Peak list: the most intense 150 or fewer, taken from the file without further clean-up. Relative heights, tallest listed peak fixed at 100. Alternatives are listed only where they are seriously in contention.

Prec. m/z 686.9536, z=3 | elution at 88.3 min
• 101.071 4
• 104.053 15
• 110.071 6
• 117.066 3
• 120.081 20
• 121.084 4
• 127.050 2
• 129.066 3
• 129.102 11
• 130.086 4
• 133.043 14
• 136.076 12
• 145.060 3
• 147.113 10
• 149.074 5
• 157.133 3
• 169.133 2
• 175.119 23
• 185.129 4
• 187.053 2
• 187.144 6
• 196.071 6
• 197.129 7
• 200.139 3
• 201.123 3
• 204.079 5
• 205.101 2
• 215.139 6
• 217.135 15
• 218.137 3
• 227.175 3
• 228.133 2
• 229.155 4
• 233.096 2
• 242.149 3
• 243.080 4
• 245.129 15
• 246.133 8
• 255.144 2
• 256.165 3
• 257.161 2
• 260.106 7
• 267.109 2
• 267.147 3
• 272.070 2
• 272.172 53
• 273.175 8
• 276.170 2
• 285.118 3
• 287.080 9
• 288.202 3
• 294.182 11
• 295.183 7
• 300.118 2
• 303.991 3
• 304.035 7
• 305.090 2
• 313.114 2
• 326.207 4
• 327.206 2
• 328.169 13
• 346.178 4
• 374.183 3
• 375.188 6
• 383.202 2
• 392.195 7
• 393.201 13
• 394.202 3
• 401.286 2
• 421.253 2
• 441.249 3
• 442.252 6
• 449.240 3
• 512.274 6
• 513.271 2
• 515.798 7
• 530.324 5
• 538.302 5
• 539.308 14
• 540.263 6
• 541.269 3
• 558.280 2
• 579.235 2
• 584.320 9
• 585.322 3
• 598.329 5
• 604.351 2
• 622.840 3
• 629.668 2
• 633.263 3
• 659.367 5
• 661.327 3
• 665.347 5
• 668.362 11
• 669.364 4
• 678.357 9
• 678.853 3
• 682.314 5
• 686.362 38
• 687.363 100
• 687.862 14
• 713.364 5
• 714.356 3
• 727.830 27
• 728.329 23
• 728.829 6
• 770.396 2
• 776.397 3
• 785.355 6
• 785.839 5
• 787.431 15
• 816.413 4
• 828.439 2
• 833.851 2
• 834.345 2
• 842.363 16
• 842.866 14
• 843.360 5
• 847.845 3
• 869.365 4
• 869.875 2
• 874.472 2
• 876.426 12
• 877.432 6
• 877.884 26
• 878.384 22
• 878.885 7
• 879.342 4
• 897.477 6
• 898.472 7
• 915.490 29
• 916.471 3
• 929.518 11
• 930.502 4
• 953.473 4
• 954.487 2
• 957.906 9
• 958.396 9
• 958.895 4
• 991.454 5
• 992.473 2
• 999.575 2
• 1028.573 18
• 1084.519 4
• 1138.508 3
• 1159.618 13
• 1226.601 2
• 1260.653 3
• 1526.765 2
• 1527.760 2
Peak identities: 175.119 [y1]; 421.253 [y3]; 584.320 [y4]; 713.364 [y5]; 876.426 [y6]; 991.454 [y7]; 727.830 [y10(2+)]; 842.363 [y12(2+)]; 877.884 [y13(2+)]; 957.906 [y14(2+)]; 145.060 [b2]; 305.090 [b3]; 257.161 [y2-NH3]; 833.851 [y12-NH3(2+)]; 869.365 [y13-NH3(2+)]; 127.050 [b2-H2O]; 287.080 [b3-H2O]; 117.066 [a2]; 579.235 [internal DC(cam)RF]; 120.081 [immonium F]; 133.043 [immonium C(cam)]; 136.076 [immonium Y]; 121.084 [immonium F isotope]; 585.322 [y4 isotope]; 728.329 [y10(2+) isotope]; 728.829 [y10(2+) 2nd isotope]; 834.345 [y12-NH3(2+) isotope]; 842.866 [y12(2+) isotope]; 877.432 [y6 isotope]; 878.384 [y13(2+) isotope]; 878.885 [y13(2+) 2nd isotope]
Top candidate: GSC(cam)ANDC(cam)RFDYEYFVR
Assignment confidence: high, 99%
Mods: carbamidomethylation on C3 and carbamidomethylation on C7
Calculated mass: 2057.8360 Da
Matched intensity: 27%
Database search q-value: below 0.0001
Stretches of unproven order: G1-S2, N5-D6, C7-F9, F14-V15

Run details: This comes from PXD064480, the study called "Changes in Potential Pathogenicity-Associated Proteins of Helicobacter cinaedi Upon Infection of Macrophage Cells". The sample was sourced from Helicobacter cinaedi CCUG 18818 = ATCC BAA-847. Proteins were proteolysed with trypsin. Acquired on Q Exactive HF.